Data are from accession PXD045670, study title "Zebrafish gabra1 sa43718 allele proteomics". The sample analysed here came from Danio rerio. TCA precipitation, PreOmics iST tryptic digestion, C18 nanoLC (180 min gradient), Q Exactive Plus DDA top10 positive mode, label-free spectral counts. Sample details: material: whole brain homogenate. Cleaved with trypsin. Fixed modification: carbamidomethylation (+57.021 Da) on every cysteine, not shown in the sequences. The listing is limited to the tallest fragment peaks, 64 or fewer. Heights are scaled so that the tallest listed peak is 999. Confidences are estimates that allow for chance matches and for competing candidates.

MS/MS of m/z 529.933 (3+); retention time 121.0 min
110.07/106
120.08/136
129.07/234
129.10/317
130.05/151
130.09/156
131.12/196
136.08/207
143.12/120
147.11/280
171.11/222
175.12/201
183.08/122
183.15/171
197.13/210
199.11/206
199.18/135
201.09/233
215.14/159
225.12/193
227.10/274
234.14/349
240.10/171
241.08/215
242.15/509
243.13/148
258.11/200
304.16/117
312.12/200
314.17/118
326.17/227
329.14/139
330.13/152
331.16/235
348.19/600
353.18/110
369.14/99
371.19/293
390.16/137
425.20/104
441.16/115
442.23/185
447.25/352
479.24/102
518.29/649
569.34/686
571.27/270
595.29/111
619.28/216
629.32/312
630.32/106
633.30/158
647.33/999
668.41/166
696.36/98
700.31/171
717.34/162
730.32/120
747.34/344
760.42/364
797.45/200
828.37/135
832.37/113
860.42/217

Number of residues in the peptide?
14 amino acid residues.

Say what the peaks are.
129.10 y1-H2O | 130.09 y1-NH3 | 143.12 internal AV-CO | 147.11 y1 | 171.11 internal AV | 183.08 internal EA-H2O | 201.09 internal EA | 215.14 internal IE-CO | 225.12 b2-NH3 | 234.14 y2 | 240.10 internal QE-H2O | 242.15 b2 | 243.13 internal IE | 258.11 internal QE | 312.12 internal EAE-H2O | 314.17 internal IEA | 329.14 internal QEA | 330.13 internal EAE | 331.16 y3-NH3 | 348.19 y3 | 353.18 b3-H2O | 371.19 b3 | 425.20 b4-NH3 | 442.23 b4 | 447.25 y4 | 518.29 y5 | 571.27 b5 | 629.32 y6-H2O | 647.33 y6 | 700.31 b6 | 760.42 y7 | 828.37 b7

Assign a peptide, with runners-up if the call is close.
LQEAEEQIEAVNSK
Match confidence: 99%

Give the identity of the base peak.
Assignment for m/z 647.33: y6, i.e. the last 6 residues (EAVNSK), charge 1+.

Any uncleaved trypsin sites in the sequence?
There are none.

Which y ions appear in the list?
y1, y2, y3, y4, y5, y6 and y7.

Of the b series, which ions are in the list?
b2, b3, b4, b5, b6 and b7.